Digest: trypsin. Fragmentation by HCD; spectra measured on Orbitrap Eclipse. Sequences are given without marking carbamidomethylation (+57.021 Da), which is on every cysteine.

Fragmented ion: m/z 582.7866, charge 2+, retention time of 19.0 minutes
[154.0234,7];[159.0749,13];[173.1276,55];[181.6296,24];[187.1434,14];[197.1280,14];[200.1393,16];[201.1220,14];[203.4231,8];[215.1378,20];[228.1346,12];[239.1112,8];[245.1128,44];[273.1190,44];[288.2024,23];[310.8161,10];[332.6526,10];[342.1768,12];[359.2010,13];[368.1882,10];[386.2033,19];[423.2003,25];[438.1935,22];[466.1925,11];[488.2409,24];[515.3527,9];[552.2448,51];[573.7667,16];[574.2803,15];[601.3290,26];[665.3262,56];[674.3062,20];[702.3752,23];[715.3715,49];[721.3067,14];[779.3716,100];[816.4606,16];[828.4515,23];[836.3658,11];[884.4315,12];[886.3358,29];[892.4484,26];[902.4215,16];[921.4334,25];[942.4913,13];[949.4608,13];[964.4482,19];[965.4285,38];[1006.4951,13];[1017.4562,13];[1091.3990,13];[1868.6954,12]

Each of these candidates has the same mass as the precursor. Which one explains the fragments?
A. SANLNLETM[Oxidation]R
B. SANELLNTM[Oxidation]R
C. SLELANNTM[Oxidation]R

A = SANLNLETM[Oxidation]R. Matches among the b and y ions: 9 for A, 5 for B and 3 for C.

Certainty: 0.99
Assignments: 159.0749 b2 | 273.1190 b3 | 342.1768 int. NLN | 359.2010 y3-CH4SO | 368.1882 b4-H2O | 386.2033 b4 | 423.2003 y3 | 488.2409 y4-CH4SO | 552.2448 y4 | 574.2803 precursor-NH3(2+) | 601.3290 y5-CH4SO | 665.3262 y5 | 715.3715 y6-CH4SO | 779.3716 y6 | 828.4515 y7-CH4SO | 892.4484 y7 | 942.4913 y8-CH4SO | 1006.4951 y8